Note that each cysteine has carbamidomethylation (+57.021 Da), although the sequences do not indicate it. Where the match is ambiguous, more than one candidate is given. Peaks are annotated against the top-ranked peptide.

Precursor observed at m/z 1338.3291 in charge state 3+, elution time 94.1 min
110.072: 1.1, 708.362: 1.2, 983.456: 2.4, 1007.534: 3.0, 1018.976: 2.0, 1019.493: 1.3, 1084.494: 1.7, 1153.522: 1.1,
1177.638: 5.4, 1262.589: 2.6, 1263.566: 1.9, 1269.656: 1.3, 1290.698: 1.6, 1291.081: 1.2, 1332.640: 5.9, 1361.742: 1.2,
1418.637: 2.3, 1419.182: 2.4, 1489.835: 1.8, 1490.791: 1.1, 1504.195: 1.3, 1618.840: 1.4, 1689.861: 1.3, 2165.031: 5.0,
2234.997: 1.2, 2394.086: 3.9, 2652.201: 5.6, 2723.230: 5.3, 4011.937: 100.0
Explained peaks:
110.072: imm(H)
708.362: y5
983.456: b17^2+
1007.534: y7
1018.976: b18^2+
1153.522: b21-H2O^2+
1177.638: y9
1262.589: b23^2+
1269.656: b11
1290.698: y10
1291.081: b24^2+
1332.640: precursor-NH3^3+
1361.742: y11
1418.637: b27^2+
1618.840: y14
1689.861: y15
2234.997: b20-H2O
2652.201: b25
2723.230: b26
Leading candidate: ILAELDTDRIEVENCGHAESAAEGAALGIWLYQELR (confidence 45%); else ILAELDTDRIEVENCGHAESAAEGAALGIWIYQELR (confidence 45%)
The I/L forms fit the peaks equally well.
Observed mass: 4011.965 Da

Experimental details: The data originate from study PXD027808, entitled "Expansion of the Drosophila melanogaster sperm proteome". Taxonomy: Drosophila melanogaster. Sample conditions: strain: w1118; material: sperm from seminal vesicles; time: 7 days old; medium: cornmeal medium. Digested with trypsin. Data acquired on Q Exactive.